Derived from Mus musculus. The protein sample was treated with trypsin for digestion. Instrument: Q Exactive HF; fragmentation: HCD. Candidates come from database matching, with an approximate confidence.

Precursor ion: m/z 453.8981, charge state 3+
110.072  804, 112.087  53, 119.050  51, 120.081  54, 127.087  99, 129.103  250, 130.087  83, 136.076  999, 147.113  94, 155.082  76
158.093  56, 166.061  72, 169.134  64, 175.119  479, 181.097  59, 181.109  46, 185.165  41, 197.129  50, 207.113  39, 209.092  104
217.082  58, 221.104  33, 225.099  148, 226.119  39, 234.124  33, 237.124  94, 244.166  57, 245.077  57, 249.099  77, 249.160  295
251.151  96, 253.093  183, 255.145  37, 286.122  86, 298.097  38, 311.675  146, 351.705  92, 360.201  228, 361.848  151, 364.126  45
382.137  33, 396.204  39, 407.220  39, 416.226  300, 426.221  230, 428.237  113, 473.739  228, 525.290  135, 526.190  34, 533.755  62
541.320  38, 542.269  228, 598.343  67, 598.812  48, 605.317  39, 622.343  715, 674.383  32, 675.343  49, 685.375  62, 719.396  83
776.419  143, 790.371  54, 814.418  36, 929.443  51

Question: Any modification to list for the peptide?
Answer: None.

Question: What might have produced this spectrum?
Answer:
#1 YLHDESGLNRR	99%

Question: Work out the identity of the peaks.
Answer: 110.072 -> H immonium, 112.087 -> R-17 immonium, 136.076 -> Y immonium, 158.093 -> y1-17, 175.119 -> y1, 217.082 -> ES internal, 225.099 -> HD-28 internal, 245.077 -> DE internal, 249.160 -> a2, 251.151 -> LH internal, 253.093 -> HD internal, 351.705 -> y6(2+), 361.848 -> y9(3+), 364.126 -> HDE-18 internal, 382.137 -> HDE internal, 396.204 -> b3-18, 407.220 -> y7-18(2+), 416.226 -> y7(2+), 428.237 -> y3-17, 473.739 -> y8(2+), 533.755 -> y9-17(2+), 541.320 -> y4-17, 542.269 -> y9(2+), 598.343 -> y5-17, 598.812 -> y10(2+), 685.375 -> y6-17, 814.418 -> y7-17, 929.443 -> y8-17